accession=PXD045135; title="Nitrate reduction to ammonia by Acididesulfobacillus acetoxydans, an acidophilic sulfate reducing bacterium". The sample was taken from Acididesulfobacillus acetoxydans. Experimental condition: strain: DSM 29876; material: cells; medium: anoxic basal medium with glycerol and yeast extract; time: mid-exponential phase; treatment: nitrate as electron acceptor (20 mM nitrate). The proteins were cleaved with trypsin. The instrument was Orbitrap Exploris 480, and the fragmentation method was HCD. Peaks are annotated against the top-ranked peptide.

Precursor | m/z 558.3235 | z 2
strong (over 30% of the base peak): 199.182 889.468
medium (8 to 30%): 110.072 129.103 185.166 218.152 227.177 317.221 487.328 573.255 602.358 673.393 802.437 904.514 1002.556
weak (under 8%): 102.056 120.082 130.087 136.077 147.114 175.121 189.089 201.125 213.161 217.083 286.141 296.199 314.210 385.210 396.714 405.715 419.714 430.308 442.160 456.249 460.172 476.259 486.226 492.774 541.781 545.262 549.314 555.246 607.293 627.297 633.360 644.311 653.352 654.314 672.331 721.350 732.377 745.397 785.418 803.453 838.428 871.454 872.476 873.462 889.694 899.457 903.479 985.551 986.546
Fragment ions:
y_9: 889.468
a_2: 199.182
b_2: 227.177
y_1-H2O: 129.103
y_7: 673.393
y_10: 1002.556
y_5: 487.328
y_8: 802.437
int LV-CO: 185.166
y_6: 602.358
y_2: 218.152
y_3: 317.221
y_1: 147.114
int SE: 217.083
y_1-NH3: 130.087
y_2-NH3: 201.125
p-H2O++: 549.314
int LV: 213.161
int SE-CO: 189.089
y_9-H2O: 871.454
y_10-H2O++: 492.774
b_3-H2O: 296.199
b_3: 314.210
int DGL: 286.141
imm E: 102.056
int DGLV: 385.210
y_8-NH3: 785.418
y_4: 430.308
Hits:
1) ILSEADGLVAK [very strong]
Modified residues: none
Precursor mass error: +8.1 ppm
Explained intensity: 72%
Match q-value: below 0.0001
Organism: Acididesulfobacillus acetoxydans
Precursor neutral mass: 1114.632 Da
Stretches of unproven order: none